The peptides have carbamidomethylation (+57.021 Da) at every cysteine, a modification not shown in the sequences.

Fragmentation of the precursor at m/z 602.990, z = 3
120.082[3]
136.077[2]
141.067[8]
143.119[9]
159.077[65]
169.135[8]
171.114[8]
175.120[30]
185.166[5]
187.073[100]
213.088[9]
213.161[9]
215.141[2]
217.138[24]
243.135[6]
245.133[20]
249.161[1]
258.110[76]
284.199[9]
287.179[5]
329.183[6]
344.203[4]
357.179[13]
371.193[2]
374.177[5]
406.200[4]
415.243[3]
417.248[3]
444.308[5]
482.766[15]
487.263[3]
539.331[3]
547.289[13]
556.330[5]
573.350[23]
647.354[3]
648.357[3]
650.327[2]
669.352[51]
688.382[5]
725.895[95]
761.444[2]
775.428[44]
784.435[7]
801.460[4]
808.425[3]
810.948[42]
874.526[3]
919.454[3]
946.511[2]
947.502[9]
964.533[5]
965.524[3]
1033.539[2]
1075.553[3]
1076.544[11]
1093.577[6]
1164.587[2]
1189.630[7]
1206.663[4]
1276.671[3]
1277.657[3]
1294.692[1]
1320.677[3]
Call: DAAVLMIEYIDEIRR - firm
Modifications: none
Matched intensity: 91%
Bond coverage: 12 of 14
Neutral mass: 1805.948 Da
Order not shown by the fragments: D1-A2, I13-R14
Peak assignments:
ion	m/z
imm. Y	136.08
internal-AV-28	143.12
a2	159.08
internal-AV	171.11
y1	175.12
internal-VL-28	185.17
b2	187.07
internal-VL	213.16
internal-IE-28	215.14
internal-LM-28	217.14
internal-IE	243.14
internal-LM	245.13
b3	258.11
internal-AVL	284.20
y4^2+	287.18
a4	329.18
internal-VLM	344.20
b4	357.18
internal-MIE	374.18
internal-IEY	406.20
internal-AVLM	415.24
y3	444.31
y7^2+	482.77
internal-LMIE	487.26
y8^2+	547.29
y4	573.35
y10^2+	669.35
y5	688.38
y11^2+	725.90
y12^2+	775.43
y6-17	784.44
y6	801.46
y13^2+	810.95
y7-18	946.51
y7-17	947.50
y7	964.53
y8-18	1075.55
y8-17	1076.54
y8	1093.58
y9-17	1189.63
y9	1206.66
y10-17	1320.68

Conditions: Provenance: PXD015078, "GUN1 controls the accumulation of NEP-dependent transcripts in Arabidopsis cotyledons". The biological material was derived from Arabidopsis thaliana. Sample details: strain: Col-0; genotype: wild type; material: seedlings (cotyledons); treatment: lincomycin; time: 6 days after sowing; extract: soluble protein fraction. The digesting enzyme was trypsin. Data were collected on Q Exactive.